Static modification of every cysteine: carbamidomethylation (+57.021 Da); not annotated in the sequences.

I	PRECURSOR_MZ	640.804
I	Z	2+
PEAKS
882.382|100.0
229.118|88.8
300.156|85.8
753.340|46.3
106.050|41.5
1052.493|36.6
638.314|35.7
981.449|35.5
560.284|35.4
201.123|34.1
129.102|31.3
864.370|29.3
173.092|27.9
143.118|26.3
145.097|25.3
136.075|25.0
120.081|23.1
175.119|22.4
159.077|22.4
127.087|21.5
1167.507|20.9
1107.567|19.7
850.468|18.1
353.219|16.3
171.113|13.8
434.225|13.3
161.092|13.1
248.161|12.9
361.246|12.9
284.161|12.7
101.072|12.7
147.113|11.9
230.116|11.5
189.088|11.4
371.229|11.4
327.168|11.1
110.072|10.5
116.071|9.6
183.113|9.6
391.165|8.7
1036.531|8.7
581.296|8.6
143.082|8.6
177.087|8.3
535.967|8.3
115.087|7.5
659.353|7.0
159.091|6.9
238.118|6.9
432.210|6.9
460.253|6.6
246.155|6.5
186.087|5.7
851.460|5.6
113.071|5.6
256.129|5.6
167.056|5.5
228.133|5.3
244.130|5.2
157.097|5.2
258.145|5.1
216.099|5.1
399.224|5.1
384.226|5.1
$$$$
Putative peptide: LDAVEDGFGETK
P(correct): 0.99
Competing matches: none close
Matched intensity: 55%
Bonds covered: 10 of 11
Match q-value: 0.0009
Source protein: Small ribosomal subunit protein bS1 (rpsA, Q9HZ71)
Location: 72-83
Organism: Pseudomonas aeruginosa
Termini: one end was not made by the enzyme
Order not shown by the fragments: G9-E10
Fragment assignments:
882.382  y8
229.118  b2
300.156  b3
753.340  y7
1052.493  y10
638.314  y6
981.449  y9
201.123  a2
129.102  y1-H2O
864.370  y8-H2O
143.118  int(AV-CO)
120.081  F immonium
1167.507  y11
171.113  int(AV)
434.225  y4
248.161  y2
147.113  y1
371.229  a4
581.296  y5
399.224  b4

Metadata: The sample was prepared from Pseudomonas aeruginosa BWHPSA046. Sample conditions: strain: PAO1; material: total cell lysate; extract: streptavidin enrichment of desthiobiotin-clicked proteins. Enzyme: trypsin. Acquired on Q Exactive Plus. These are deconvoluted peaks, so an ion of higher charge, the precursor included, can appear at its 1+ m/z.